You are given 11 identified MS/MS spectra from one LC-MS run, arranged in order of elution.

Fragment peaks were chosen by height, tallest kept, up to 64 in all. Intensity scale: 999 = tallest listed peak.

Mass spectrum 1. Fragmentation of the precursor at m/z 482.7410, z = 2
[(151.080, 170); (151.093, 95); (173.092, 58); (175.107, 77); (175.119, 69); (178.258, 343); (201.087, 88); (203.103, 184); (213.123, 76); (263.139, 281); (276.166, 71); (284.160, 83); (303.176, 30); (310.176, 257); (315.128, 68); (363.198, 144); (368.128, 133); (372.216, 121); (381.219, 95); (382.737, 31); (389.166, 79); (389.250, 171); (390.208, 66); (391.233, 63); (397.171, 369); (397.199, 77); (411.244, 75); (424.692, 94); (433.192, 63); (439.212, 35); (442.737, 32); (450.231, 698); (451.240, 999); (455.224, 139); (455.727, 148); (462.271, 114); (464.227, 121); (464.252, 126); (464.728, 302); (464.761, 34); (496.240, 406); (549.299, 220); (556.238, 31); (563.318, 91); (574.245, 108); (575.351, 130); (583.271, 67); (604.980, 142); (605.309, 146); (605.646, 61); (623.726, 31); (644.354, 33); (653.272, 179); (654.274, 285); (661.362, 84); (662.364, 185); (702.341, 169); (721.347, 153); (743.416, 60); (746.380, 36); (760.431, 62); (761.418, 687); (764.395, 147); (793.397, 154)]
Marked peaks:
263.139  y2+ +PF
391.233  y3+ +K
462.271  y4+ +A
563.318  y5+ +T
764.395  y7+ +NS
201.087  b2+ +AE
315.128  b3+ +N
574.245  b6+ +STA
702.341  b7+ +K
746.380  y7-H2O+
556.238  b6-H2O+
173.092  a2+
Suggested sequence: AENSTAKPF
Certainty: 90%
Precursor mass error: +1.3 ppm; Order not shown by the fragments: A1-E2, P8-F9
Likely co-fragmented peptide: TTGESVITR (2+), giving y1+ 175.119, b2+ 203.103, y2+ 276.166, b4+ 389.166, y3+ 389.250, y5+ 575.351, y7+ 761.418

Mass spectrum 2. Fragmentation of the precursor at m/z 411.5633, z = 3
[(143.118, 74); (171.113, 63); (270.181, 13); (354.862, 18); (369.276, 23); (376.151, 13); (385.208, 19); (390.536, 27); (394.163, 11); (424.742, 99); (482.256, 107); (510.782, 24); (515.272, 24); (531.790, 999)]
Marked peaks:
424.742  y7++
482.256  y8++ +D
531.790  y9++ +V
354.862  y9+++
171.113  b2+ +AV
270.181  b3+ +V
385.208  b4+ +D
143.118  a2+
Suggested sequence: AVVDVRIGM(+15.99)TR
Certainty: 90%
Precursor mass error: -2.1 ppm; Order not shown by the fragments: A1-V2, V5-R11

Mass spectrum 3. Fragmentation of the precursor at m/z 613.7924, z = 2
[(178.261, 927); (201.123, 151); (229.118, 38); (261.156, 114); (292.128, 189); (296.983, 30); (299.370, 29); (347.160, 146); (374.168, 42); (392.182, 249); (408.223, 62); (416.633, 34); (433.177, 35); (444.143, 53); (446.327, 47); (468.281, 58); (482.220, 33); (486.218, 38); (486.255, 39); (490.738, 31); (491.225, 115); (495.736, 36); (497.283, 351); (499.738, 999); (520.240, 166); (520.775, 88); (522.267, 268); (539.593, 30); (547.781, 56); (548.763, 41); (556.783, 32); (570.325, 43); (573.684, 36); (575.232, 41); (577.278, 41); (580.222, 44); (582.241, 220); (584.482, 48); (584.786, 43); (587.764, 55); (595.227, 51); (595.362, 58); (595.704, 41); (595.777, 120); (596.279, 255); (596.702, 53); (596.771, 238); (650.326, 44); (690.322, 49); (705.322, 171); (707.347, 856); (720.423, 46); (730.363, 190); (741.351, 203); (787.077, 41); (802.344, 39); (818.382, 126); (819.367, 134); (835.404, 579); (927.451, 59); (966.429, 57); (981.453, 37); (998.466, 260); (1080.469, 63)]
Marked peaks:
261.156  y2+ +NK
408.223  y3+ +F
522.267  y4+ +N
650.326  y5+ +Q
707.347  y6+ +G
835.404  y7+ +Q
998.466  y8+ +Y
499.738  y8++
229.118  b2+ +DL
392.182  b3+ +Y
520.240  b4+ +Q
705.322  b6+ +GQ
819.367  b7+ +N
966.429  b8+ +F
1080.469  b9+ +N
690.322  y6-NH3+
818.382  y7-NH3+
491.225  y8-NH3++
374.168  b3-H2O+
802.344  b7-NH3+
201.123  a2+
292.128  internal YQ
Suggested sequence: DLYQGQNFNK
Certainty: 99%
Precursor mass error: -2.0 ppm; Order not shown by the fragments: D1-L2

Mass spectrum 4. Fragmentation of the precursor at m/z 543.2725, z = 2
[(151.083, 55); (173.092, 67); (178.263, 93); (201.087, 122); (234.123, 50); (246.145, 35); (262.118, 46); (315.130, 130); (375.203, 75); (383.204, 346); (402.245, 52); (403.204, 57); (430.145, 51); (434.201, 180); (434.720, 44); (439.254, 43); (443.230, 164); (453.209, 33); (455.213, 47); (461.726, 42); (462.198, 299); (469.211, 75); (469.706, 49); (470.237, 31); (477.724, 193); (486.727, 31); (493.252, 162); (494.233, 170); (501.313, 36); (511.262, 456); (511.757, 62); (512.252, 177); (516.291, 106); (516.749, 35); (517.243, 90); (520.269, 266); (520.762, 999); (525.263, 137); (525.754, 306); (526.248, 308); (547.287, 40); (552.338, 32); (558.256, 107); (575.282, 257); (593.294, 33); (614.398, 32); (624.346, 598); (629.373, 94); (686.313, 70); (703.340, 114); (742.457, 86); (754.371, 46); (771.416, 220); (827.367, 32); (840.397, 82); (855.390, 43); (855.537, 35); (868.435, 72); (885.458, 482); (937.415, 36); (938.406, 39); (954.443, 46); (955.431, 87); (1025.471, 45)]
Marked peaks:
246.145  y2+ +NL
383.204  y3+ +H
511.262  y4+ +Q
624.346  y5+ +I
771.416  y6+ +F
885.458  y7+ +N
443.230  y7++
201.087  b2+ +AE
315.130  b3+ +N
462.198  b4+ +F
575.282  b5+ +I
703.340  b6+ +Q
840.397  b7+ +H
954.443  b8+ +N
477.724  b8++
493.252  y4-H2O+
494.233  y4-NH3+
868.435  y7-NH3+
434.720  y7-NH3++
558.256  b5-NH3+
686.313  b6-NH3+
937.415  b8-NH3+
469.211  b8-NH3++
173.092  a2+
434.201  a4+
547.287  a5+
234.123  internal NF-CO
262.118  internal NF
375.203  internal NFI
Suggested sequence: AENFIQHNL
Certainty: 99%
Precursor mass error: +0.3 ppm; Order not shown by the fragments: A1-E2

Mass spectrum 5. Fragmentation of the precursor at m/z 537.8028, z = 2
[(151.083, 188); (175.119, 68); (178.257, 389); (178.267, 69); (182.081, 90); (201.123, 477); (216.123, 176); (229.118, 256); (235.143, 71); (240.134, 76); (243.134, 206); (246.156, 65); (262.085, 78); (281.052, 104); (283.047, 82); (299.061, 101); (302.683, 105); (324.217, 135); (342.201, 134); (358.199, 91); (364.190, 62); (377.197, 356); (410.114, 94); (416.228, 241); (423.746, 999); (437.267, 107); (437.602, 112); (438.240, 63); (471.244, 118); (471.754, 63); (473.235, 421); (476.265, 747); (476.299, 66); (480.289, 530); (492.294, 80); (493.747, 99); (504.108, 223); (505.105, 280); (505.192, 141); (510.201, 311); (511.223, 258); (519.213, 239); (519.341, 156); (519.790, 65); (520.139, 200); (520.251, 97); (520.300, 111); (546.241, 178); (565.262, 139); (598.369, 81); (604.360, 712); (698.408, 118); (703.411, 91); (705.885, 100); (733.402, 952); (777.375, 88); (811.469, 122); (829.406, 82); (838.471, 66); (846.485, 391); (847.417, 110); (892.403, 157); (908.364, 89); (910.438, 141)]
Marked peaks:
175.119  y1+ +R
246.156  y2+ +A
377.197  y3+ +M
476.265  y4+ +V
604.360  y5+ +K
302.683  y5++
733.402  y6+ +E
846.485  y7+ +I
423.746  y7++
480.289  y8++ +I
229.118  b2+ +DI
342.201  b3+ +I
471.244  b4+ +E
698.408  b6+ +KV
358.199  y6-H2O++
201.123  a2+
243.134  internal IE
Suggested sequence: DIIEKVMAR
Certainty: 99%
Precursor mass error: +0.7 ppm; Order not shown by the fragments: none

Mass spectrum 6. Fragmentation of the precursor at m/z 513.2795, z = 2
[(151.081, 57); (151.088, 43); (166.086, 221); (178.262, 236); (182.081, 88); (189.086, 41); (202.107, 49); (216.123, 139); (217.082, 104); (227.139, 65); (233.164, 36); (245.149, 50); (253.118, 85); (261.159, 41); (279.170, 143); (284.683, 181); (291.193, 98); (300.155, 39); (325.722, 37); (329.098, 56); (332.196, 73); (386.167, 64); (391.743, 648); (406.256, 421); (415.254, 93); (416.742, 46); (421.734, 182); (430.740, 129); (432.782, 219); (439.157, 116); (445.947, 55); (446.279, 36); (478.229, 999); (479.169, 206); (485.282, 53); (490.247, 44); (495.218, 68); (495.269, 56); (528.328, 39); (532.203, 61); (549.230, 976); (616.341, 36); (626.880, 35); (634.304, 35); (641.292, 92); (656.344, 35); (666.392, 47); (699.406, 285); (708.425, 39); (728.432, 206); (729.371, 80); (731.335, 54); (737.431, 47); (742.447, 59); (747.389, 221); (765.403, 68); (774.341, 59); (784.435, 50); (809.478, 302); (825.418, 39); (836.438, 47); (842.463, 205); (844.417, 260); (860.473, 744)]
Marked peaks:
166.086  y1+ +F
279.170  y2+ +L
708.425  y6+
809.478  y7+ +T
217.082  b2+ +SE
634.304  b6+
747.389  b7+ +L
860.473  b8+ +L
430.740  b8++
261.159  y2-H2O+
729.371  b7-H2O+
842.463  b8-H2O+
421.734  b8-H2O++
189.086  a2+
415.254  internal STLL
Suggested sequence: SETKSTLLF
Certainty: 99%
Precursor mass error: +0.4 ppm; Order not shown by the fragments: S1-E2, K4-T6

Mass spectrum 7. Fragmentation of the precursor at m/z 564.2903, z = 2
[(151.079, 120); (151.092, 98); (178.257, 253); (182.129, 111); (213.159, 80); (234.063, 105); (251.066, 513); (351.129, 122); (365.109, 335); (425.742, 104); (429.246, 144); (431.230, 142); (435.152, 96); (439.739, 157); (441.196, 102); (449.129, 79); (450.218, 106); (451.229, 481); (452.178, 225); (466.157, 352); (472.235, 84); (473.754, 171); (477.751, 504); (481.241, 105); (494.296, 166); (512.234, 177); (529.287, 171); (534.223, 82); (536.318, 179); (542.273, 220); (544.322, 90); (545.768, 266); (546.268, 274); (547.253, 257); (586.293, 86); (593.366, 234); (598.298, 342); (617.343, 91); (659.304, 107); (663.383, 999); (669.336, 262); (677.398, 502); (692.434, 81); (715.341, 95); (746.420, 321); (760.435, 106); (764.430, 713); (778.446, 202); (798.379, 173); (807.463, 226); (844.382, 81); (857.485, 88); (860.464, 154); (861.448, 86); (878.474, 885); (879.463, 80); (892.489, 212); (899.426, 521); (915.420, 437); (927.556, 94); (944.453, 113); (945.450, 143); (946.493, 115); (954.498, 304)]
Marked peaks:
586.293  y4+
715.341  y5+ +E
844.382  y6+ +E
915.420  y7+ +A
213.159  b2+ +VL
542.273  b5+ +AEE
946.493  b8+ +TFR
473.754  b8++
Suggested sequence: VLAEETFRY
Certainty: 90%
Precursor mass error: +0.2 ppm; Order not shown by the fragments: V1-L2, T6-R8

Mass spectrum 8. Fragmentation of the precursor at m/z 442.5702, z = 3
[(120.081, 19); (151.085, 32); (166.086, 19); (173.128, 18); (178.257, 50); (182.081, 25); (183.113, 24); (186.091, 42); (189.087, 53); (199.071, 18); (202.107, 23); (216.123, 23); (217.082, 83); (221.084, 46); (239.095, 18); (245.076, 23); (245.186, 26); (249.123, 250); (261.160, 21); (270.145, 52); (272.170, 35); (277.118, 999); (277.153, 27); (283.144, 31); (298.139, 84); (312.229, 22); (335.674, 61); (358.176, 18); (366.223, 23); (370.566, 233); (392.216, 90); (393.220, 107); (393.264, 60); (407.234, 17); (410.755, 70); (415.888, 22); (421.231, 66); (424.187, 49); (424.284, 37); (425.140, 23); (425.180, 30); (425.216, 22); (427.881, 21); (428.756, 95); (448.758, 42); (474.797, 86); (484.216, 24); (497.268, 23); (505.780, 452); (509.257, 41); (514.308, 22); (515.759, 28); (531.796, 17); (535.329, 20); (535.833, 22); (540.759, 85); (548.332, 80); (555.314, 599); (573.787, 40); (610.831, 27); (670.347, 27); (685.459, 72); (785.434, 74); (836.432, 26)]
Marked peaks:
272.170  y2+ +PR
670.347  y5+ +FNH
335.674  y5++
392.216  y6++ +L
448.758  y7++ +L
505.780  y8++ +N
555.314  y9++ +V
217.082  b2+ +DT
497.268  y8-NH3++
199.071  b2-H2O+
298.139  b3-H2O+
189.087  a2+
120.081  imm(F)
Suggested sequence: DTVNLLFNHPR
Certainty: 99%
Precursor mass error: -0.0 ppm; Order not shown by the fragments: D1-T2, F7-H9, P10-R11

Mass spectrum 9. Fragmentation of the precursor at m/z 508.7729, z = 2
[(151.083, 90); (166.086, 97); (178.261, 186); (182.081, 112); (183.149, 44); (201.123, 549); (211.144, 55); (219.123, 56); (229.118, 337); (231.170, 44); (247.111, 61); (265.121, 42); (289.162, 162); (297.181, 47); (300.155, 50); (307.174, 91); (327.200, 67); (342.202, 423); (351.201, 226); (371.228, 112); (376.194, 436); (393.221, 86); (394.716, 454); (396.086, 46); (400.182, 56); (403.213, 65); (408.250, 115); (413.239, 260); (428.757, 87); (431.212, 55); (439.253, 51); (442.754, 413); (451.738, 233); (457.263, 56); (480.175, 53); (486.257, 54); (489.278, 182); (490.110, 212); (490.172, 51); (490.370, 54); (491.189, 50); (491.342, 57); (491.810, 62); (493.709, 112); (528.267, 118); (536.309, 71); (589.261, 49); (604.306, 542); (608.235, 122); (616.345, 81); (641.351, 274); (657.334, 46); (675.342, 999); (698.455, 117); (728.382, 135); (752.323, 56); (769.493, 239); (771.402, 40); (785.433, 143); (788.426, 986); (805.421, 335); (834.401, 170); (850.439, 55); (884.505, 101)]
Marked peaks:
289.162  y2+ +NR
376.194  y3+ +S
489.278  y4+ +I
604.306  y5+ +D
675.342  y6+ +A
788.426  y7+ +I
394.716  y7++
229.118  b2+ +DI
342.202  b3+ +I
413.239  b4+ +A
528.267  b5+ +D
641.351  b6+ +I
728.382  b7+ +S
657.334  y6-H2O+
771.402  y7-NH3+
201.123  a2+
300.155  internal IAD
Suggested sequence: DIIADISNR
Certainty: 99%
Precursor mass error: +1.4 ppm; Order not shown by the fragments: D1-I2, N8-R9

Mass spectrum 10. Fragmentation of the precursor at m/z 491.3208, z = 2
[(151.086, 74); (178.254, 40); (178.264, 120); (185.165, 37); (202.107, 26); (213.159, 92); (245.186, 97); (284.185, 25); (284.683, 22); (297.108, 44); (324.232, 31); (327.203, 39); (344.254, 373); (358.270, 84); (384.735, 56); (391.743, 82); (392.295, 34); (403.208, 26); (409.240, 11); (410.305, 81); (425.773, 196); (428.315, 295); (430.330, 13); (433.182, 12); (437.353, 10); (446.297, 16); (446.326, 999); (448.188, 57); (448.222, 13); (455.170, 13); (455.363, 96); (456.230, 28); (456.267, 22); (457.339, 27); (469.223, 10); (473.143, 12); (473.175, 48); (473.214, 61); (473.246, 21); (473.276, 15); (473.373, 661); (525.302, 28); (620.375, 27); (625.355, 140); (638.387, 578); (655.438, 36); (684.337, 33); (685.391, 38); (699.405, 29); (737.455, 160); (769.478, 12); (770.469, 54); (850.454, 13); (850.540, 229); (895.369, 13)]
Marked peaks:
245.186  y2+ +LL
344.254  y3+ +V
457.339  y4+ +I
655.438  y6+ +PT
769.478  y7+ +N
213.159  b2+ +IV
327.203  b3+ +N
525.302  b5+ +PT
638.387  b6+ +I
737.455  b7+ +V
850.540  b8+ +L
620.375  b6-H2O+
185.165  a2+
Suggested sequence: IVNPTIVLL
Certainty: 99%
Precursor mass error: +0.0 ppm; Order not shown by the fragments: I1-V2, P4-T5

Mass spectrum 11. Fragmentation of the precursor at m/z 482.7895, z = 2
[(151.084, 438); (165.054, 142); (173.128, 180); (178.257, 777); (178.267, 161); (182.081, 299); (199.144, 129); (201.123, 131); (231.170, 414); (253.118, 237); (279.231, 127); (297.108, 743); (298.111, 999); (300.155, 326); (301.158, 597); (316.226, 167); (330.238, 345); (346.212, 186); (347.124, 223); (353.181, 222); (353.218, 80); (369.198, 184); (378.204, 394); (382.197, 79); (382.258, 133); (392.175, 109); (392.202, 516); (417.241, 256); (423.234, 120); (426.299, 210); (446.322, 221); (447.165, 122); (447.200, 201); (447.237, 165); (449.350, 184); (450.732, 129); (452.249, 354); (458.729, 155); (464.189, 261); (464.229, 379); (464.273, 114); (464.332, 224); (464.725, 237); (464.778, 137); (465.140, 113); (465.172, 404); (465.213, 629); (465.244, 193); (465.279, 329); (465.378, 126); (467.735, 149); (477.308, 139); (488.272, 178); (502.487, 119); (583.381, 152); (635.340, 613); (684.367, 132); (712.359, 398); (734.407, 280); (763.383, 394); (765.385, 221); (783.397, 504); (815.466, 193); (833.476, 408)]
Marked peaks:
231.170  y2+ +VL
330.238  y3+ +V
477.308  y4+ +F
201.123  b2+ +SL
488.272  b5+ +STV
635.340  b6+ +F
734.407  b7+ +V
833.476  b8+ +V
815.466  b8-H2O+
173.128  a2+
Suggested sequence: SLSTVFVVL
Certainty: 99%
Precursor mass error: +0.4 ppm; Order not shown by the fragments: S1-L2, S3-V5

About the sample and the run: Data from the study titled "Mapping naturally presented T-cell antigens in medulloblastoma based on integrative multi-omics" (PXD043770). The sample analysed here came from Homo sapiens. The peptides were analyzed without enzymatic digestion. Instrument: Orbitrap Fusion Lumos, CID.